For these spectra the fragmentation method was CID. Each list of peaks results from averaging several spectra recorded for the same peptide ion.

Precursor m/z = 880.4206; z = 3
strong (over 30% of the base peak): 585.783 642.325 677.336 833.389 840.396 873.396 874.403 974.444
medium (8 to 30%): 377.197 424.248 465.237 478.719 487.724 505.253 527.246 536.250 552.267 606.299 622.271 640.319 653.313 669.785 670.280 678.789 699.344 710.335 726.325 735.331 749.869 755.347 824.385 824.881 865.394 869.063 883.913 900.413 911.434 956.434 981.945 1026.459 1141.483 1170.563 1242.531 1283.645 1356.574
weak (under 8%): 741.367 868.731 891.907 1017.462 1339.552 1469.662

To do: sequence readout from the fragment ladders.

Neutral mass 2638.240 Da (precursor m/z 880.4206, 3+).

Starting from water plus a proton (19.018), the y series reads from the C-terminus:
y? 377.197: +358.179 = a gap, not read here
y? 505.253: +128.056 = Q
y? 606.299: +101.046 = T
y? 677.336: +71.037 = A
y? 840.396: +163.060 = Y
y? 911.434: +71.038 = A
y? 1026.459: +115.025 = D
y? 1141.483: +115.024 = D
y? 1242.531: +101.048 = T
y? 1356.574: +114.043 = N
y? 1469.662: +113.088 = L/I
Remainder from the last y ion to MH+: 1169.59 = a gap, not read here

Beginning at a proton (1.007), read the b ions from the N-terminus:
b? 465.237: +464.230 = a gap, not read here
b? 552.267: +87.030 = S
b? 653.313: +101.046 = T
b? 710.335: +57.022 = G
b? 873.396: +163.061 = Y
b? 974.444: +101.048 = T
b? 1170.563: +196.119 = a gap that fits P + V (order open)
b? 1283.645: +113.082 = L/I

Combined: [gap 464.230]STGYT[gap 196.119]LNTDDAYATQ[gap 358.179]. These steps give only the mass of each gap. L stands for leucine or isoleucine, which have the same mass.

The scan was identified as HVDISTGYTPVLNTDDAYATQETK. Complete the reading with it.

HVDI weighs 464.238, for the gap of 464.230.
PV weighs 196.121, for the gap of 196.119.
ETK weighs 358.185, for the gap of 358.179.
Calculated mass 2638.240 Da; observed 2638.240 Da.

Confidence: confident, 99%
Fragment annotation: y3 (377.197); int. PVLN (424.248); b4 (465.237); b9-H2O(2+) (478.719); b9(2+) (487.724); y4 (505.253); b10-H2O(2+) (527.246); b10(2+) (536.250); b5 (552.267); b11(2+) (585.783); y5 (606.299); int. PVLNTD (640.319); b12(2+) (642.325); b6 (653.313); y12-H2O(2+) (669.785); y12-NH3(2+) (670.280); y6 (677.336); y12(2+) (678.789); b13(2+) (699.344); b7 (710.335); y13-H2O(2+) (726.325); y13(2+) (735.331); b14(2+) (749.869); y15-H2O(2+) (824.385); y15-NH3(2+) (824.881); y15(2+) (833.389); y7 (840.396); b8 (873.396); prec-H2O(3+) (874.403); y16(2+) (883.913); b17-NH3(2+) (891.907); b17(2+) (900.413); y8 (911.434); b9-H2O (956.434); b9 (974.444); b18(2+) (981.945); b19(2+) (1017.462); y9 (1026.459); y10 (1141.483); b11 (1170.563); y11 (1242.531); b12 (1283.645); y12-NH3 (1339.552); y12 (1356.574); y13 (1469.662)